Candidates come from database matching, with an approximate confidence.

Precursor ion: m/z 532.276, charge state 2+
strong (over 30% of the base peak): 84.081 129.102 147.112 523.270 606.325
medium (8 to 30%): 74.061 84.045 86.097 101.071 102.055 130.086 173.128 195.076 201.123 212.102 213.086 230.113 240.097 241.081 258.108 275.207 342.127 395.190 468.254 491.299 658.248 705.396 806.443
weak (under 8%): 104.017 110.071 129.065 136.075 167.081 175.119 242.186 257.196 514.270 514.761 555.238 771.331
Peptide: QETVDCLKK (prob. 0.99)
Chemical formula: C44H78N12O16S
Backbone bonds with an ion: 6 of 8
Order not shown by the fragments: Q1-E2, C6-L7
Marked peaks: 147.112 y1, 275.207 y2, 491.299 y4, 606.325 y5, 705.396 y6, 806.443 y7, 258.108 b2, 129.102 y1-H2O, 130.086 y1-NH3, 257.196 y2-H2O, 240.097 b2-H2O, 241.081 b2-NH3, 342.127 b3-NH3, 555.238 b5-H2O, 658.248 b6-H2O, 771.331 b7-H2O, 101.071 a1, 230.113 a2, 523.270 prec-H2O(2+), 173.128 int(TV-CO), 201.123 int(TV), 242.186 int(LK), 74.061 imm T, 84.045 imm E-H2O, 84.081 imm K-NH3, 86.097 imm L/I, 102.055 imm E

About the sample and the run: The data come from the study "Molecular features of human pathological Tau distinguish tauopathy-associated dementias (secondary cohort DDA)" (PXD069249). Organism: Homo sapiens. Brain homogenised, sarkosyl-insoluble fraction isolated, FASP digestion with trypsin, C18 desalting; nanoLC (120 min gradient, C18) on Q Exactive, label-free DDA with HCD. Recorded for this sample: material: brain tissue, Brodmann area 39; extract: sarkosyl-insoluble fraction; clinical group: corticobasal degeneration. Proteolytic enzyme: trypsin. Spectra from Q Exactive HF, fragmentation method HCD.